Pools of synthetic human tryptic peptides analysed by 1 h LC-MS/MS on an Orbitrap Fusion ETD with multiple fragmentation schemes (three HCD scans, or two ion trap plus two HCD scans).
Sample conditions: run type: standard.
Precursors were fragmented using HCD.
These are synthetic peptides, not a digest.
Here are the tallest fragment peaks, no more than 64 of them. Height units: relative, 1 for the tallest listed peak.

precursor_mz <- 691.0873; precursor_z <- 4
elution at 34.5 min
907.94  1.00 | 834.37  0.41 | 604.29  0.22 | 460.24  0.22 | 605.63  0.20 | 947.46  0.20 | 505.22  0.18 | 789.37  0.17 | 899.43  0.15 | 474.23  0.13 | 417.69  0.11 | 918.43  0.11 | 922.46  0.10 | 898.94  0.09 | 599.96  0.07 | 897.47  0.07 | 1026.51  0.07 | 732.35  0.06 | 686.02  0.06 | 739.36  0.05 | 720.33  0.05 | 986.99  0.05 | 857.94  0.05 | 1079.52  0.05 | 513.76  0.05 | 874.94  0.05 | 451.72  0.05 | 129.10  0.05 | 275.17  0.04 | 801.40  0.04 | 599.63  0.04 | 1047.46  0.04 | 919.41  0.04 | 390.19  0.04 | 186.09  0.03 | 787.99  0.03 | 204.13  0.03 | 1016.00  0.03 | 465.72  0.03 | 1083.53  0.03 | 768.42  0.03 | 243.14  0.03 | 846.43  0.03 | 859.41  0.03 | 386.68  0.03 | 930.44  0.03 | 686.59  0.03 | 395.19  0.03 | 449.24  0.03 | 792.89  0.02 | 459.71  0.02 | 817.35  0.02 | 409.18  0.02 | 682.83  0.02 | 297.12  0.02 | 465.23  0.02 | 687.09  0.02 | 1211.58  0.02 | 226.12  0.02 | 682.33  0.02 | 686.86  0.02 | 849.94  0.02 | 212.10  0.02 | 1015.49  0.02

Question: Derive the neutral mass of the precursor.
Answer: 2760.320 Da, which is the difference m/z − 1.00728 multiplied by 4.

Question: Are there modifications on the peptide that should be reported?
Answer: None to report.

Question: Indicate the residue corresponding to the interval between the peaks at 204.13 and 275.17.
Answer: Observed difference: 71.04. Matching residue: alanine (A). Residue mass: 71.04.

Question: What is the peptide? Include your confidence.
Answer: NKFGSADNIPNLKDSLEEGQVDDAGK
Chance of being right: 0.99

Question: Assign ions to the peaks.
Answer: y17^2+ 907.94, b8 834.37, y6 604.29, y17^3+ 605.63, b9 947.46, y5 505.22, y8 789.37, y17-NH3^2+ 899.43, b9^2+ 474.23, b8^2+ 417.69, b17^2+ 922.46, y17-H2O^2+ 898.94, y7 732.35, b7 720.33, b18^2+ 986.99, b16^2+ 857.94, b20^2+ 1079.52, b10-H2O^2+ 513.76, y1-H2O 129.10, y3 275.17, b15^2+ 801.40, y10 1047.46, y4 390.19, internal GQ 186.09, y2 204.13, b19^2+ M+1 1016.00, b9-NH3^2+ 465.72, b2 243.14, y16^2+ 859.41, y8-NH3^2+ 386.68, b9-NH3 930.44, y8^2+ 395.19, b15-NH3^2+ 792.89, y9^2+ 459.71, b8-NH3 817.35, b8-NH3^2+ 409.18, b9-H2O^2+ 465.23, b2-NH3 226.12, internal PN 212.10, b19^2+ 1015.49

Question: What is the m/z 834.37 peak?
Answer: The signal at m/z 834.37 is annotated b8: the first 8 residues (NKFGSADN), charge 1+.

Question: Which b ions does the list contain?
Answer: b2, b7, b8, b9, b15, b16, b17, b18, b19 and b20.

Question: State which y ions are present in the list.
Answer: y2, y3, y4, y5, y6, y7, y8, y9, y10, y16 and y17.